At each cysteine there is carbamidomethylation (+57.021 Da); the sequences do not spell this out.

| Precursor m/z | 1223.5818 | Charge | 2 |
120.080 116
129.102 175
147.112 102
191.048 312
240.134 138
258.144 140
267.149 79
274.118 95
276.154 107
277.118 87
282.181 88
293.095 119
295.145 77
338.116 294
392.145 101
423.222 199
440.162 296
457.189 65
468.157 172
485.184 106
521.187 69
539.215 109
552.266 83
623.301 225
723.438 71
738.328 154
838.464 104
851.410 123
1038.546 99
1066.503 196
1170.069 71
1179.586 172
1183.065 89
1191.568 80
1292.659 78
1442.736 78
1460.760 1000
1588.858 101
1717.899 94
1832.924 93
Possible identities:
  (carb)-M(ox)FFEDEKPALLSQIDAEFEK (firm)
Molecular formula: C110H164N24O37S
Error: +3.3 ppm
Backbone bonds with an ion: 17 of 19
Protein match: Cytoskeleton-associated protein 5 (CKAP5, Q14008)
Position in protein: 792-811
Neutral mass: 2445.149 Da
Ions assigned: 1460.760 y13; 191.048 b1; 338.116 b2; 623.301 y5; 423.222 y3; 1066.503 y9; 129.102 y1-18; 1179.586 y10; 738.328 y6; 258.144 y2-18; 851.410 y7; 120.080 imm(F); 539.215 internal-FFED; 276.154 y2; 485.184 b3; 147.112 y1; 1588.858 y14; 392.145 internal-FED; 274.118 b2-64; 1717.899 y15; 1832.924 y16; 282.181 internal-PAL; 277.118 internal-FE; 552.266 y4; 1191.568 precursor-64^2; 267.149 internal-FF-28; 1292.659 y11; 1442.736 y13-18; 295.145 internal-FF; 521.187 internal-FEDE; 457.189 a3

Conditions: The sample was prepared from Homo sapiens. Sample details: clinical group: histologically normal; time: fetal; material: testis; extract: basic reversed-phase peptide fractionation; method: basic reversed-phase fractionation, LTQ Orbitrap Elite; fraction: 09. Proteins were digested with trypsin. The technique used to fragment the peptides was HCD.